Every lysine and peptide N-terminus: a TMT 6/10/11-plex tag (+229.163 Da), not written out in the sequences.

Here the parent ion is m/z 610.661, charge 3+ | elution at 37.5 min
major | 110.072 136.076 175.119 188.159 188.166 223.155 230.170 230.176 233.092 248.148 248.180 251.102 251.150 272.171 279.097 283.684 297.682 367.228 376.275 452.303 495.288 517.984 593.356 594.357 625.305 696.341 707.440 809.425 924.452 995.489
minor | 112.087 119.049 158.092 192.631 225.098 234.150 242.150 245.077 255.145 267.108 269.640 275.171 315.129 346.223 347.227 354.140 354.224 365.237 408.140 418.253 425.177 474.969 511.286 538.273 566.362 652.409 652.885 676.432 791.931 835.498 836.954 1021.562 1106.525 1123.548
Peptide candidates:
#1 HQVIQADIASHEPR (99%)
Mods: only the fixed ones
Formula: C76[13C]4H129N24[15N]O24
Calculated mass: 1828.9747 Da
Explained intensity: 56%
Backbone bonds with an ion: 12 of 13
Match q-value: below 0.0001
Source protein: Spectrin alpha, erythrocytic 1 (SPTA1, F6ZK25)
Protein positions: 826-839
Precursor neutral mass: 1828.961 Da
Assignments: 175.119 is y1; 272.171 is y2; 538.273 is y4; 269.640 is y4(2+); 625.305 is y5; 696.341 is y6; 809.425 is y7; 924.452 is y8; 995.489 is y9; 1123.548 is y10; 367.228 is b1; 495.288 is b2; 248.148 is b2(2+); 594.357 is b3; 297.682 is b3(2+); 707.440 is b4; 354.224 is b4(2+); 835.498 is b5; 418.253 is b5(2+); 1021.562 is b7; 511.286 is b7(2+); 158.092 is y1-NH3; 255.145 is y2-NH3; 1106.525 is y10-NH3; 566.362 is a3; 225.098 is internal SH; 242.150 is internal IQ; 267.108 is internal HE; 315.129 is internal QAD; 354.140 is internal SHE; 425.177 is internal ASHE; 110.072 is immonium H; 112.087 is immonium R-NH3; 230.170 is cleaved tag

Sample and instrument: Source organism: Equus caballus. The peptides come from proteins digested with trypsin. Instrument for these spectra: Q Exactive HF.